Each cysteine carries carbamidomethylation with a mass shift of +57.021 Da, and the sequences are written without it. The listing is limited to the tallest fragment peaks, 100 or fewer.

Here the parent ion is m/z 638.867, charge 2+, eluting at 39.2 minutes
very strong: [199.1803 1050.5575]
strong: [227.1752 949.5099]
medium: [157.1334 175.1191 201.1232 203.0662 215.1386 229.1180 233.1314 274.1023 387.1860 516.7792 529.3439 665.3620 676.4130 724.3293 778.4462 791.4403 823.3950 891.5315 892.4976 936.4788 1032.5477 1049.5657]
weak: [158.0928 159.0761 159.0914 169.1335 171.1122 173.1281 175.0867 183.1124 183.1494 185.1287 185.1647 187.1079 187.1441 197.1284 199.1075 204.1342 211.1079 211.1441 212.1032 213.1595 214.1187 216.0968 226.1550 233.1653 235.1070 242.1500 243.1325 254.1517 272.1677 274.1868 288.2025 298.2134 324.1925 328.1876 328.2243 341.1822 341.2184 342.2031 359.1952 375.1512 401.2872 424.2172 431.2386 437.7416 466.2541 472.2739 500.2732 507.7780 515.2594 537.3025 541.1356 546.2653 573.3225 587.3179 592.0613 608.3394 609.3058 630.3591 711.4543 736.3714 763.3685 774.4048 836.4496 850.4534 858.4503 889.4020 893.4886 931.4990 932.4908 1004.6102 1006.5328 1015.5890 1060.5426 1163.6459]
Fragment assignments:
* 175.1191 = y1 +R
* 288.2025 = y2 +L
* 401.2872 = y3 +L
* 529.3439 = y4 +Q
* 676.4130 = y5 +F
* 791.4403 = y6 +D
* 949.5099 = y8 +GT
* 1050.5575 = y9 +T
* 1163.6459 = y10 +I
* 227.1752 = b2 +LI
* 328.2243 = b3 +T
* 158.0928 = y1-NH3
* 437.7416 = y7-H2O++
* 931.4990 = y8-H2O
* 932.4908 = y8-NH3
* 466.2541 = y8-H2O++
* 1032.5477 = y9-H2O
* 516.7792 = y9-H2O++
* 573.3225 = y10-H2O++
* 199.1803 = a2
* 630.3591 = precursor-NH3++
* 159.0761 = internal-TG
* 187.1441 = internal-IT-CO
* 197.1284 = internal-IT-H2O
* 215.1386 = internal-IT
* 242.1500 = internal-QL
* 274.1023 = internal-GTD
* 375.1512 = internal-TGTD
Possible sequences: {"LITGTDFQLLR": "confident"}
Molecular formula: C58H97N15O17 | Theoretical neutral mass: 1275.7187 Da | Explained intensity: 56% | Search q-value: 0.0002 | Observed mass: 1275.719 Da | Order taken from the database: G4-T5

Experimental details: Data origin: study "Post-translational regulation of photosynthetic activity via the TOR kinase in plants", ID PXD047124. The sample was obtained from Nicotiana benthamiana. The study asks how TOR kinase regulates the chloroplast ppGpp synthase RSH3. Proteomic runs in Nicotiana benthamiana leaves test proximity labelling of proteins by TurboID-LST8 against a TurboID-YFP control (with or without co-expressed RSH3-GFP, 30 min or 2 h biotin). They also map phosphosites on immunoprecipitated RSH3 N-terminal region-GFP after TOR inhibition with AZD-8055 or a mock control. Enzyme used for proteolysis: trypsin. Tandem mass spectra were obtained on Q Exactive by means of HCD fragmentation.